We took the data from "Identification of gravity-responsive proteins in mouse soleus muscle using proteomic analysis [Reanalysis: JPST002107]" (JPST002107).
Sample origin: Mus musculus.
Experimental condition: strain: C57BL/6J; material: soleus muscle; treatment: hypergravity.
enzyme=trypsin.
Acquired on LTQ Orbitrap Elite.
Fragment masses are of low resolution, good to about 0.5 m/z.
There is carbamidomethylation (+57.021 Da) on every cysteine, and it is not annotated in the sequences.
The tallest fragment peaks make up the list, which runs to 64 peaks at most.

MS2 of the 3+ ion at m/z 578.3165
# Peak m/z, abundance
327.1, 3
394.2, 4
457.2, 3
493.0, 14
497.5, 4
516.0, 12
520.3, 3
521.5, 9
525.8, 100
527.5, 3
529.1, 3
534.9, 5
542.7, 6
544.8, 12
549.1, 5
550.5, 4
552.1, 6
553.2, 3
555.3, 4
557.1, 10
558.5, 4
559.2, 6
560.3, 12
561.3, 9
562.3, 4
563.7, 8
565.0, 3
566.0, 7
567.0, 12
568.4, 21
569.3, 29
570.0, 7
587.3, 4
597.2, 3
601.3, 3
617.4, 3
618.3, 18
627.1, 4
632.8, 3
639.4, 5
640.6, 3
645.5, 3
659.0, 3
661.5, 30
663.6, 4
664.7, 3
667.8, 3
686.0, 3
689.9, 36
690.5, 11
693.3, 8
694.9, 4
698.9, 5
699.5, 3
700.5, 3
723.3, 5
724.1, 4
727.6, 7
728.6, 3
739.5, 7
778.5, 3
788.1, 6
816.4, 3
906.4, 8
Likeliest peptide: TGPVGPAGLAGKP[Oxidation]GPDGLR (prob. 80%)
Assigned peaks:
557.1: y5
661.5: y14(2+)
689.9: y15(2+)
525.8: y17(3+)
544.8: y18(3+)
560.3: b13(2+)
568.4: y12-18(2+)